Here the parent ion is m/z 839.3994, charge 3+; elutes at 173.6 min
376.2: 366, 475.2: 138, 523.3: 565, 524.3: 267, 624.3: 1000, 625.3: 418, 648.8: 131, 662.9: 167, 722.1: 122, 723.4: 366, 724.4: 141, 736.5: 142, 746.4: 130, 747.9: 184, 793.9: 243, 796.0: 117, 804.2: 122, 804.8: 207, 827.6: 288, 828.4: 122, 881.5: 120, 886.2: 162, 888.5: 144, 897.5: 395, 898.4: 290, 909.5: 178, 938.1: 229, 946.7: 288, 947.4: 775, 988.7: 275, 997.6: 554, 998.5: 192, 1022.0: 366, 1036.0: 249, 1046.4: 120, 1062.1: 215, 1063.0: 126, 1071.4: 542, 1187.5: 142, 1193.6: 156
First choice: ESDDPMAYIHFTAEGEVTFK[TMT6plex]
Probability: 0.90
Theoretical neutral mass: 2515.1780 Da
Precursor error: -0.6 ppm
Backbone bonds with an ion: 8 of 19
Protein match: Endoplasmin (HSP90B1, P14625)
Location: 365-384
Protein's organism: Homo sapiens
Order not fixed by the main ion series: E1-D4, P5-A7, Y8-I9, H10-E14, G15-E16
Fragment assignments:
* 376.2 = y1
* 523.3 = y2
* 624.3 = y3
* 723.4 = y4
* 909.5 = y6
* 747.9 = y11 2+
* 886.2 = y13 2+
* 1036.0 = y16 2+
* 897.5 = b16 2+
* 947.4 = b17 2+
* 997.6 = b18 2+
* 1071.4 = b19 2+
* 1193.6 = y9-NH3
* 888.5 = b16-H2O 2+
* 938.1 = b17-H2O 2+
* 1062.1 = b19-H2O 2+
* 804.2 = b14 2+ or y12 2+
* 524.3 = y2 isotope
* 625.3 = y3 isotope
* 724.4 = y4 isotope

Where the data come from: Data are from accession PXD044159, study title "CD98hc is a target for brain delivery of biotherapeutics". Organism: Homo sapiens. The sample was digested using trypsin. Peptides were fragmented with CID and the spectra were recorded on Orbitrap Fusion. MS2 resolution: low (0.5 m/z tolerance).